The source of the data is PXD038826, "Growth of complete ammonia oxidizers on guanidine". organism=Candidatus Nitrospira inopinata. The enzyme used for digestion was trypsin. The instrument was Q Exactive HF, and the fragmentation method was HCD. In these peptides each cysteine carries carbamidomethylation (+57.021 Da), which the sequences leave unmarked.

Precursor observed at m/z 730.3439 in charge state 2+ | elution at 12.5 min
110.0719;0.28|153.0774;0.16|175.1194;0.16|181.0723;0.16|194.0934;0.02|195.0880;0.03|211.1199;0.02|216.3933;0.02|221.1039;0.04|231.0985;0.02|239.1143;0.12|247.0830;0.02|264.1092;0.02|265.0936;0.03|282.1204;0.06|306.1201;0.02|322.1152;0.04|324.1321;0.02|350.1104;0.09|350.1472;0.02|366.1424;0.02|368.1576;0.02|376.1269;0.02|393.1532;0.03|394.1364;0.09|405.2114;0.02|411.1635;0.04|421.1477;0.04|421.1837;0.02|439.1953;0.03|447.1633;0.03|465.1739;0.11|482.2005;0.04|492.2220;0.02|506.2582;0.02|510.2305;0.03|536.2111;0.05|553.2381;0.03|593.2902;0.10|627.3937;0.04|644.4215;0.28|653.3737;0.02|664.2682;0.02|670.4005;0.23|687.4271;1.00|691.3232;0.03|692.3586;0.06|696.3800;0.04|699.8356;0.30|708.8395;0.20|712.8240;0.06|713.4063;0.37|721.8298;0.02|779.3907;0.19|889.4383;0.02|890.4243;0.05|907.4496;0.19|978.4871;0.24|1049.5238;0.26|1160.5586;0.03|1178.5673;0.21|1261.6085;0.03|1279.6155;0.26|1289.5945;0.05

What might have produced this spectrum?
[Carbamyl]-HTEAAQSVSTTER
Probability correct: 0.90

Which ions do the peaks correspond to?
110.0719 (imm. H); 153.0774 (a1); 175.1194 (y1); 181.0723 (b1); 231.0985 (int(TE)); 264.1092 (b2-H2O); 282.1204 (b2); 393.1532 (b3-H2O); 405.2114 (y3); 411.1635 (b3); 482.2005 (b4); 506.2582 (y4); 553.2381 (b5); 593.2902 (y5); 664.2682 (b6-NH3); 692.3586 (y6); 721.8298 (precursor-NH3^2); 779.3907 (y7); 889.4383 (y8-H2O); 890.4243 (y8-NH3); 907.4496 (y8); 978.4871 (y9); 1049.5238 (y10); 1160.5586 (y11-H2O); 1178.5673 (y11); 1261.6085 (y12-H2O); 1279.6155 (y12)

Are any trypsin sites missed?
None.

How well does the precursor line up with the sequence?
The error is +2.3 ppm relative to the theoretical m/z of 730.3422.

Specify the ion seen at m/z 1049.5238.
At m/z 1049.5238 the ion is y10, which denotes the last 10 residues (AAQSVSTTER), charge 1+.

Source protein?
Dihydrolipoamide acetyltransferase component of pyruvate dehydrogenase complex (NITINOP_0947, A0A0S4KWC8), residues 160 to 172.